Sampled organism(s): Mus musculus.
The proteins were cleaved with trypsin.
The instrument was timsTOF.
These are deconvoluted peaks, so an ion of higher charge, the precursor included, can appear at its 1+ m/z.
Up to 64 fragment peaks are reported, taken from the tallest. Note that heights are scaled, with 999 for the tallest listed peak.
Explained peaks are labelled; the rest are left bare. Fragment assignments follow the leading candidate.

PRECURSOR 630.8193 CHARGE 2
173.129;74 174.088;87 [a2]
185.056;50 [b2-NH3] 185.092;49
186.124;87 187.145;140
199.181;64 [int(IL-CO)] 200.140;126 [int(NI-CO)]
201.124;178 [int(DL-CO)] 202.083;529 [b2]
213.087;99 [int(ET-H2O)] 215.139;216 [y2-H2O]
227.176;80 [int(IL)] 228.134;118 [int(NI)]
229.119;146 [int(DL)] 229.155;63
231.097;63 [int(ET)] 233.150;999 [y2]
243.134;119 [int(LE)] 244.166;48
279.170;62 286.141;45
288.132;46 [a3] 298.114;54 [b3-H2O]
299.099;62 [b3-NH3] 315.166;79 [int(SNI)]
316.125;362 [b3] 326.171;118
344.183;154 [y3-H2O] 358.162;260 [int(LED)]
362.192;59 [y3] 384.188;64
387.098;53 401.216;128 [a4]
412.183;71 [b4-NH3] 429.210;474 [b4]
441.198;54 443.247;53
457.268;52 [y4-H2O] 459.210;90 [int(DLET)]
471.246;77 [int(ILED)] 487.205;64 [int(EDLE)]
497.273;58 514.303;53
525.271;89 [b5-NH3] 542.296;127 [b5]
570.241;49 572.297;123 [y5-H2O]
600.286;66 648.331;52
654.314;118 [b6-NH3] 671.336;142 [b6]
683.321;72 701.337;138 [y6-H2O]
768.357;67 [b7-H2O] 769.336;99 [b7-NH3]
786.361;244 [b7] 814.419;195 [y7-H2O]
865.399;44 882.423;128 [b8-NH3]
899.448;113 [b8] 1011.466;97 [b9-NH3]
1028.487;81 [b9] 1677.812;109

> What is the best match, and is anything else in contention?
NSNILEDLETL
Assignment confidence: 99%